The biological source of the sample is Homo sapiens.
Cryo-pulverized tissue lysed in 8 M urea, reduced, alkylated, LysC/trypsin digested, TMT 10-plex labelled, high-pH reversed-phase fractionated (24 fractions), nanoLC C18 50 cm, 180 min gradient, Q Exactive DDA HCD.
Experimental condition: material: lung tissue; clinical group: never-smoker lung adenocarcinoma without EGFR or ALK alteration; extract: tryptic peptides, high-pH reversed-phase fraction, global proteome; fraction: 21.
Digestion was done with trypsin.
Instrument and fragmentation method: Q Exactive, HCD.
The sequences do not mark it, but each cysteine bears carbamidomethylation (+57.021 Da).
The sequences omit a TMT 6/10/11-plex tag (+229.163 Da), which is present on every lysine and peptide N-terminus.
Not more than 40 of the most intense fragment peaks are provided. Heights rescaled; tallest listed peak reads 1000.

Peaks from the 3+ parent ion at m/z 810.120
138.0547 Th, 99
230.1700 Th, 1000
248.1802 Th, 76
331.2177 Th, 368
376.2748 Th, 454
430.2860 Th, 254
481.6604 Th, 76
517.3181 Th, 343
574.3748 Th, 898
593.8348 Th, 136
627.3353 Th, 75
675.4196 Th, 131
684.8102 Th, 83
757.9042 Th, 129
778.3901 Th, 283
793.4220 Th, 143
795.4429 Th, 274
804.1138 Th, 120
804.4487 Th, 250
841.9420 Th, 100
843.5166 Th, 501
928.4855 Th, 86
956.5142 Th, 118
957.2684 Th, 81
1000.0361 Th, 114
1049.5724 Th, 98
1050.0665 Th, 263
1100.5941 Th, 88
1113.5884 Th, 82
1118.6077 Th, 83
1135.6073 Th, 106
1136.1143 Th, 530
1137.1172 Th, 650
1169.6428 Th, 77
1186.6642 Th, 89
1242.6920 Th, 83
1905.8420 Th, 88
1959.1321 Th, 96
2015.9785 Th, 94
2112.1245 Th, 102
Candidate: TVSPSTIRDGPSSAPATPTK, 0.99
PTMs: only the fixed ones
Theoretical neutral mass: 2427.3375 Da
Bond coverage: 10 of 19
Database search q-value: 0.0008
Protein match: Deubiquitinating protein VCPIP1 (VCPIP1, Q96JH7)
Organism: Homo sapiens
Precursor neutral mass: 2427.338 Da
Residues whose order the peaks leave open: P4-D9, G10-S13, P18-T19
Peak annotations:
138.0547 Th, 99 "?"
230.1700 Th, 1000 "whole tag"
248.1802 Th, 76 "?"
331.2177 Th, 368 "b1"
376.2748 Th, 454 "y1"
430.2860 Th, 254 "b2"
481.6604 Th, 76 "?"
517.3181 Th, 343 "b3"
574.3748 Th, 898 "y3"
593.8348 Th, 136 "b9++"
627.3353 Th, 75 "?"
675.4196 Th, 131 "y4"
684.8102 Th, 83 "?"
757.9042 Th, 129 "b13++"
778.3901 Th, 283 "?"
793.4220 Th, 143 "b14++"
795.4429 Th, 274 "?"
804.1138 Th, 120 "precursor-H2O+++"
804.4487 Th, 250 "precursor-NH3+++"
841.9420 Th, 100 "b15++"
843.5166 Th, 501 "y6"
928.4855 Th, 86 "?"
956.5142 Th, 118 "y17++"
957.2684 Th, 81 "?"
1000.0361 Th, 114 "y18++"
1049.5724 Th, 98 "y19++"
1050.0665 Th, 263 "?"
1100.5941 Th, 88 "?"
1113.5884 Th, 82 "?"
1118.6077 Th, 83 "?"
1135.6073 Th, 106 "?"
1136.1143 Th, 530 "?"
1137.1172 Th, 650 "?"
1169.6428 Th, 77 "b9-NH3"
1186.6642 Th, 89 "b9"
1242.6920 Th, 83 "y11"
1905.8420 Th, 88 "?"
1959.1321 Th, 96 "?"
2015.9785 Th, 94 "?"
2112.1245 Th, 102 "?"